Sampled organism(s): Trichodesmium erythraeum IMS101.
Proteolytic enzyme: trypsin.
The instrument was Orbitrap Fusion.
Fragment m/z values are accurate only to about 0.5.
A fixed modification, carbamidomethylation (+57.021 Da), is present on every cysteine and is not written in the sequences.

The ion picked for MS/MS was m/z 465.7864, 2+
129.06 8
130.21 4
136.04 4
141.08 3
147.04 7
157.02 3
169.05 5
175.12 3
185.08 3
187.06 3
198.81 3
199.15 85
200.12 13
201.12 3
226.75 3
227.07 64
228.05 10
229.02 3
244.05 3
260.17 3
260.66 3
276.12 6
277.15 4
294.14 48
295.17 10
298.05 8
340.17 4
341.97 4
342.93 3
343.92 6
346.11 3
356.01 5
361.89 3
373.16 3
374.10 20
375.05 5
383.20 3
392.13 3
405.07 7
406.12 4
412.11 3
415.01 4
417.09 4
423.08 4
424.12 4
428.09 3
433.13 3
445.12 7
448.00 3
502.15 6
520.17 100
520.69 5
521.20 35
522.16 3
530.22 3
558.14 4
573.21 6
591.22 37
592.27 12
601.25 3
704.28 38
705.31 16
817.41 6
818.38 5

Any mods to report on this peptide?
No, none.

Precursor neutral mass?
929.558 Da, the result of (m/z minus 1.00728) times 2.

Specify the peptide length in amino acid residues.
It contains 8 residues.

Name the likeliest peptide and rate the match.
LLLAPEFK
Certainty: secure

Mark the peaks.
m/z 147.04: y(1)
m/z 294.14: y(2)
m/z 423.08: y(3)
m/z 520.17: y(4)
m/z 591.22: y(5)
m/z 704.28: y(6)
m/z 817.41: y(7)
m/z 227.07: b(2)
m/z 340.17: b(3)
m/z 129.06: y(1)-H2O
m/z 276.12: y(2)-H2O
m/z 502.15: y(4)-H2O
m/z 573.21: y(5)-H2O
m/z 199.15: a(2)
m/z 383.20: a(4)
m/z 592.27: y(5) iso1
m/z 705.31: y(6) iso1

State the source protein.
6-phosphogluconate dehydrogenase, decarboxylating (Tery_1834, Q114I4), residues 389 to 396.

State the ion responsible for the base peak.
The ion at m/z 520.17 is y(4), corresponding to the last 4 residues (PEFK), charge 1+.

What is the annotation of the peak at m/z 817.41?
At m/z 817.41: y(7), corresponding to the last 7 residues (LLAPEFK), charge 1+.